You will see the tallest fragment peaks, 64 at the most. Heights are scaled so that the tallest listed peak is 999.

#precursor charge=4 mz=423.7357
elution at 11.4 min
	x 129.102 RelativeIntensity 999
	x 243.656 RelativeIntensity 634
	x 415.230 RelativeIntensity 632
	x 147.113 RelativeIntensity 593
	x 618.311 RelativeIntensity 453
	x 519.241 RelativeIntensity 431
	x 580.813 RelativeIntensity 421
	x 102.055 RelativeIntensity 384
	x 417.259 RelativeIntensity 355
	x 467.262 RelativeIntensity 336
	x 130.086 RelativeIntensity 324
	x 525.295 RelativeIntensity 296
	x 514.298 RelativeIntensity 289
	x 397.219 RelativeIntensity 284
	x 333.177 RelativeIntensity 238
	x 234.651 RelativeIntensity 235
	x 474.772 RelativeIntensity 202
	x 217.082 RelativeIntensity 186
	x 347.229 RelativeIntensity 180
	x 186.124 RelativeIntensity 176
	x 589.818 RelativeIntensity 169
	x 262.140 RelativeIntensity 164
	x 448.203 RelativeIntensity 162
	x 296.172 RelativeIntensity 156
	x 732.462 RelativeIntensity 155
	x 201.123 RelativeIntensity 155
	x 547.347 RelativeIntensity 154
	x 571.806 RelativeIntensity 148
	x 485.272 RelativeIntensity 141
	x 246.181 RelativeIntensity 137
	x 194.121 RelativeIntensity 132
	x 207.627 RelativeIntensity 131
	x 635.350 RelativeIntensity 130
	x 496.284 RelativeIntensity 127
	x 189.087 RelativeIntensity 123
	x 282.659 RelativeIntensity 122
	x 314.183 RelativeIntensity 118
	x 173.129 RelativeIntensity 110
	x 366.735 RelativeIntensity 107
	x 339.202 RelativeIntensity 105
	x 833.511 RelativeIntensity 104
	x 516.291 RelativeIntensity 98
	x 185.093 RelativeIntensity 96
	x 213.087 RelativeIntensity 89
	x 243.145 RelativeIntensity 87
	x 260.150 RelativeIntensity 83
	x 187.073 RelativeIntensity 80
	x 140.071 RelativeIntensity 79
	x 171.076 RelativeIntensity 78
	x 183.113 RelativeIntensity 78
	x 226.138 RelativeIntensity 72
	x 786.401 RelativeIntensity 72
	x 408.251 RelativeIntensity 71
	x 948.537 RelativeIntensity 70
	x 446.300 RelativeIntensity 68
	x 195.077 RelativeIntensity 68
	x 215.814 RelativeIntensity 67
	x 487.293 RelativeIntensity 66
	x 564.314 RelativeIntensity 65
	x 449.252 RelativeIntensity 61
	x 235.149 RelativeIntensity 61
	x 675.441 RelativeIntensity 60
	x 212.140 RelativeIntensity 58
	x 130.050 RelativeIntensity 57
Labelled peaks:
129.102 → y1-H2O
415.230 → b5
147.113 → y1
580.813 → y11-H2O++
102.055 → E immonium
417.259 → y8++
130.086 → y1-NH3
525.295 → y10++
514.298 → b6
397.219 → b5-H2O
474.772 → y9++
217.082 → int. TD
347.229 → y3
186.124 → int. GK
589.818 → y11++
296.172 → b4-H2O
732.462 → y7
201.123 → int. TV
547.347 → y5
246.181 → y2
496.284 → b6-H2O
189.087 → int. TD-CO
314.183 → b4
173.129 → int. TV-CO
366.735 → y7++
833.511 → y8
516.291 → y10-H2O++
243.145 → b3
183.113 → int. TV-H2O
408.251 → y8-H2O++
948.537 → y9
446.300 → y4
675.441 → y6
Proposed peptide: GGKATVETDTGKTVTVK
Confidence in the match: near certain, 99%
Mods: none
Intensity explained: 61%
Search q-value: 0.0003

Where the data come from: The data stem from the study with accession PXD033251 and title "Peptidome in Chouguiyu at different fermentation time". Derived from Siniperca chuatsi. Sample conditions: material: fermented fish (Chouguiyu); treatment: spontaneous fermentation; time: 8 days fermentation; extract: peptide extract (0.01 M HCl, ethanol deproteinised). No digest: the peptides were measured without adding a protease. MS2 spectra: HCD, acquired on Q Exactive HF.